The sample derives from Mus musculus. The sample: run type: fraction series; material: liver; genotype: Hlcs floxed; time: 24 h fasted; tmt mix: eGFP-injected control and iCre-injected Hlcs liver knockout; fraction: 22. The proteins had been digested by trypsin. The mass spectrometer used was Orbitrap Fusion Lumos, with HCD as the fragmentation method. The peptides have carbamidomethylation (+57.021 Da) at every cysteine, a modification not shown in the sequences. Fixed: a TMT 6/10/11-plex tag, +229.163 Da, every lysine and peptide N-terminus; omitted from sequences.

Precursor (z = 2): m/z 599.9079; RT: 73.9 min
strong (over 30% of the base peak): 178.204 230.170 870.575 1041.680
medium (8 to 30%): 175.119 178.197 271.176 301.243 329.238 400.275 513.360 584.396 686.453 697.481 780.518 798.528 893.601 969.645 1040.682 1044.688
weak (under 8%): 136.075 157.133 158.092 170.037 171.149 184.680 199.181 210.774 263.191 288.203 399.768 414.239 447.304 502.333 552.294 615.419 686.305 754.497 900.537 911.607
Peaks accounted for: y1-NH3 (158.092); y1 (175.119); tag ion (230.170); y2-NH3 (271.176); y2 (288.203); a1 (301.243); b1 (329.238); b2 (400.275); y4 (502.333); b3 (513.360); b4 (584.396); y5 (615.419); y6 (686.453); b5 (697.481); b6-H2O (780.518); b6 (798.528); y8 (870.575); b7-H2O (893.601); b7 (911.607)
Sequences that fit:
  VALALTLLR - 0.99
Modifications: only the fixed ones; Molecular formula: C53[13C]4H104N13[15N]O13; Share of listed intensity explained: 52%; Backbone bonds with an ion: 8 of 8; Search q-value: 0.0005